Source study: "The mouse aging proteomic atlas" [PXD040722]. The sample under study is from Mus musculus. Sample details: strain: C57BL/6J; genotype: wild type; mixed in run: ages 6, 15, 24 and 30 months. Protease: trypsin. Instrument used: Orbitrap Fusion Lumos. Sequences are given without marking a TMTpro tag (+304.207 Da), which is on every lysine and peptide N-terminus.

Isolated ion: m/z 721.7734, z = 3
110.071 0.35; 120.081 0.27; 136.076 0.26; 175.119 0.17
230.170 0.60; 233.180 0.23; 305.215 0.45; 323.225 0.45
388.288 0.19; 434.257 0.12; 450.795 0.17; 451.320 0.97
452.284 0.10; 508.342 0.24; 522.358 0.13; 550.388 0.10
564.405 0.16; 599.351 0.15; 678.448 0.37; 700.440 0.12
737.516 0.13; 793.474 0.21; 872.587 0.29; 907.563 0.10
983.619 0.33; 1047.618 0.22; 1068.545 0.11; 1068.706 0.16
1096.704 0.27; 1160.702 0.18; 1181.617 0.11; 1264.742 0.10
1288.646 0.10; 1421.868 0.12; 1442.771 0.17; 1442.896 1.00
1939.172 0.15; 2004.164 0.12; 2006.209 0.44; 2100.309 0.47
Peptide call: KYM[Oxidation]LPLDNLK
ID confidence: 99%
Modified residues: oxidation on M3
Chemical formula: C81[13C]21H170N16[15N]6O25S
Monoisotopic mass: 2162.2955 Da
Precursor mass error: +1.3 ppm
Neutral mass: 2162.298 Da
Order not shown by the fragments: P5-L6
Labelled peaks: y1 451.320 | intact tag 305.215 | y3 678.448 | b3-CH4SO 983.619 | a2 872.587 | b4-CH4SO 1096.704 | Imm-Y 136.076 | b3 1047.618 | y4 793.474 | b4 1160.702 | b2^2 450.795 | y2 564.405 | b1 737.516 | prec-CH4SO^3 700.440 | b7-CH4SO 1421.868